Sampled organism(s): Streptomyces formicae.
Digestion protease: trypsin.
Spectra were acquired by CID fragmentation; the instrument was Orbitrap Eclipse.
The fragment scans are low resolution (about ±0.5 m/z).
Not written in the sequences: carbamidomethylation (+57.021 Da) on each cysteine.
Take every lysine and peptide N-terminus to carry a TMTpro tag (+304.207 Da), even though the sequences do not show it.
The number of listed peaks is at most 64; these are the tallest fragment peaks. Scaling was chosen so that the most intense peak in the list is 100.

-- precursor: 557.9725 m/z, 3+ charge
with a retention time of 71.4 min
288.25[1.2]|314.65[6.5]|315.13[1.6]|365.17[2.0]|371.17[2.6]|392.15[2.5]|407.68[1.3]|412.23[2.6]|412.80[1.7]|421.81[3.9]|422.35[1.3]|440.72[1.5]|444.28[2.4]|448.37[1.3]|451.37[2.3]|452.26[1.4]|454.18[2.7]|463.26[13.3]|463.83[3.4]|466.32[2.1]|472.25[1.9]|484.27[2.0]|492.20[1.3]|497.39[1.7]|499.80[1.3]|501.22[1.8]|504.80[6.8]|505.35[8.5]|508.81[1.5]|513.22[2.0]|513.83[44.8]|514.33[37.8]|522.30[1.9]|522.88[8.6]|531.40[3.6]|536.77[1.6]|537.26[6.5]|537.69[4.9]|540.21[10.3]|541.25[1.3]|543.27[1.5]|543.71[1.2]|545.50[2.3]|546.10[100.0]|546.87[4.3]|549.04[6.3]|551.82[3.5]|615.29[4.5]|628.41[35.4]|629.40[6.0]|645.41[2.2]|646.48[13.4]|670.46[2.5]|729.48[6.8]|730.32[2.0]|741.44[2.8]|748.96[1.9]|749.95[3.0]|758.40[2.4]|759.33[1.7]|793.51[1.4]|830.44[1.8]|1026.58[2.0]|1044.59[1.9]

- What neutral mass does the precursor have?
  The expression (m/z − 1.00728) × 3 evaluates to 1670.896 Da.

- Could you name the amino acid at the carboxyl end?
  Arginine [R].

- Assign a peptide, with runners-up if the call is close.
  TTYATTTPGWLR (almost certain)

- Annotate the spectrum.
  365.17 y_6^2+
463.26 b_6-H2O^2+
466.32 y_8^2+
513.83 b_7-H2O^2+
522.88 b_7^2+
531.40 y_4
628.41 y_5
629.40 y_5 isotope
670.46 b_3
729.48 y_6
730.32 y_6 isotope
741.44 b_4

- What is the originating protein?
  Penicillin amidase family protein (KY5_0496c, A0A291Q1Z8), residues 127 to 138.